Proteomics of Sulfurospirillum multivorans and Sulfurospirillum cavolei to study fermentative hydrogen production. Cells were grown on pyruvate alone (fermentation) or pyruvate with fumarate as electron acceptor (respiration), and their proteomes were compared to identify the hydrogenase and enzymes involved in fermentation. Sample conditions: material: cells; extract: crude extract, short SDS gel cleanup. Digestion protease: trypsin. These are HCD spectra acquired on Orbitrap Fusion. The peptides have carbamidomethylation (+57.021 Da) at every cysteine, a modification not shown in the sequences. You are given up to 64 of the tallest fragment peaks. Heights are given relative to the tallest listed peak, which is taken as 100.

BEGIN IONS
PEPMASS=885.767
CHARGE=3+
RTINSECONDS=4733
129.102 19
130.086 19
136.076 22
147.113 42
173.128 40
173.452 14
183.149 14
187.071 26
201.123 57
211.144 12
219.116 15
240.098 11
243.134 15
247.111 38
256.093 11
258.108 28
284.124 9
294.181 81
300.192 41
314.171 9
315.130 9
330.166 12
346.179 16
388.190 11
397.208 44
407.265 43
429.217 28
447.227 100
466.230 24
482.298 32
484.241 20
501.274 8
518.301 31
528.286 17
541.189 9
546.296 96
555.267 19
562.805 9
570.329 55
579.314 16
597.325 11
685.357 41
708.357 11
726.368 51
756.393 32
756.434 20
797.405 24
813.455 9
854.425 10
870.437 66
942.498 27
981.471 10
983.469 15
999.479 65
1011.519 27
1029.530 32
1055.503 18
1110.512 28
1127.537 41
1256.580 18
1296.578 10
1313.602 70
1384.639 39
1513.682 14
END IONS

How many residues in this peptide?
Residue count: 24.

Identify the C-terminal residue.
That is lysine (K).

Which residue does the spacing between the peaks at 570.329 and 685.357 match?
The gap amounts to 115.028; the matching residue is aspartate (D) at residue mass 115.027.

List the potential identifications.
SLVM[Oxidation]VPLGESLEAGEQENADYLFK
Match probability: 99%

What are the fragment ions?
- 129.102: y1-H2O+
- 130.086: y1-NH3+
- 136.076: imm Y
- 147.113: y1+
- 173.128: a2+
- 183.149: internal-PL-CO
- 187.071: internal-GE
- 201.123: b2+
- 211.144: internal-PL
- 219.116: internal-VM[Oxidation]-CO
- 240.098: internal-EQ-H2O
- 243.134: internal-LE
- 247.111: internal-VM[Oxidation]
- 258.108: internal-EQ
- 294.181: y2+
- 300.192: b3+
- 314.171: internal-LEA
- 315.130: internal-GEQ
- 330.166: internal-ESL
- 346.179: internal-VM[Oxidation]V
- 397.208: internal-PLGE
- 407.265: y3+
- 429.217: b4-H2O+
- 447.227: b4+
- 482.298: b5-CH4SO+
- 484.241: internal-PLGES
- 518.301: a5+
- 528.286: b5-H2O+
- 546.296: b5+
- 555.267: y9-H2O++
- 570.329: y4+
- 597.325: internal-PLGESL
- 685.357: y5+
- 756.393: y6+
- 756.434: b7+
- 813.455: b8+
- 870.437: y7+
- 942.498: b9+
- 981.471: y8-H2O+
- 999.479: y8+
- 1011.519: b10-H2O+
- 1029.530: b10+
- 1055.503: y19++
- 1110.512: y9-NH3+
- 1127.537: y9+
- 1256.580: y10+
- 1296.578: y11-NH3+
- 1313.602: y11+
- 1384.639: y12+
- 1513.682: y13+

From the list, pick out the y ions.
y1, y2, y3, y4, y5, y6, y7, y8, y9, y10, y11, y12, y13 and y19.

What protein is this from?
Pyruvate-ferredoxin/flavodoxin oxidoreductase (por, A0AA86AQI5, Sulfurospirillum multivorans), residues 767 to 790.